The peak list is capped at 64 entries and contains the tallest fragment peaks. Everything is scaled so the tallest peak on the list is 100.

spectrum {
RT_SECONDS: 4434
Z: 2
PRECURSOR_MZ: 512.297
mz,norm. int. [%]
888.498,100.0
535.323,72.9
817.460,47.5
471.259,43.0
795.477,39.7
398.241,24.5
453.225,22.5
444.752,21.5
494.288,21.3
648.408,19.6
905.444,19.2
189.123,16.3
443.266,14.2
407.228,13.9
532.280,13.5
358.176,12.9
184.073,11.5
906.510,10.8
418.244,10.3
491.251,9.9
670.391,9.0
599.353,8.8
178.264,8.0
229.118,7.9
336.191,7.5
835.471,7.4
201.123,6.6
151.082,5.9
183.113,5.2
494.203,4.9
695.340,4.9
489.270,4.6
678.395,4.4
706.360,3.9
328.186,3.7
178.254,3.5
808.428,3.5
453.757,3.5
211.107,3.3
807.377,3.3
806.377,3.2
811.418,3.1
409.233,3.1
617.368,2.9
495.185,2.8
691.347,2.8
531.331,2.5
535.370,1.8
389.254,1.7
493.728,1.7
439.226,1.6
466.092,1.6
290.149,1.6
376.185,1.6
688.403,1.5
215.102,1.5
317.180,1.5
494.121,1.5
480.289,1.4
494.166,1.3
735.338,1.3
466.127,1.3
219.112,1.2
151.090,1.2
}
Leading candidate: EVFLKAFAV
Probability correct: 99%
Modifications: none | Molecular formula: C51H78N10O12 | Calculated mass: 1022.5801 Da | Matched intensity: 72% | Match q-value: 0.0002
Peak labels: 189.12 [y2]; 201.12 [a2]; 211.11 [b2-H2O]; 219.11 [int(AF)]; 229.12 [b2]; 290.15 [int(AFA)]; 336.19 [y3]; 358.18 [b3-H2O]; 376.19 [b3]; 389.25 [int(FLK)]; 398.24 [y7(2+)]; 407.23 [y4]; 409.23 [b7-H2O(2+)]; 418.24 [int(KAFA)]; 444.75 [b8-H2O(2+)]; 453.76 [b8(2+)]; 471.26 [b4-H2O]; 489.27 [b4]; 535.32 [y5]; 599.35 [b5-H2O]; 617.37 [b5]; 648.41 [y6]; 670.39 [b6-H2O]; 688.40 [b6]; 795.48 [y7]; 817.46 [b7-H2O]; 835.47 [b7]; 888.50 [b8-H2O]; 906.51 [b8]
Further peaks fit a co-eluting peptide: DVIYPM[+15.9949]AVV (2+), giving 215.10 [b2]; 328.19 [b3]; 491.25 [b4]; 532.28 [y5]; 695.34 [y6]; 735.34 [b6]; 806.38 [b7]; 808.43 [y7]; 905.44 [b8]

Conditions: Sample source (organism): Homo sapiens. Sample details: material: brain tumor tissue; clinical group: medulloblastoma; extract: HLA class I immunoprecipitation (W6/32). The peptides under study were measured in the absence of a protease digestion step. Precursors were fragmented using CID; instrument: Orbitrap Fusion Lumos.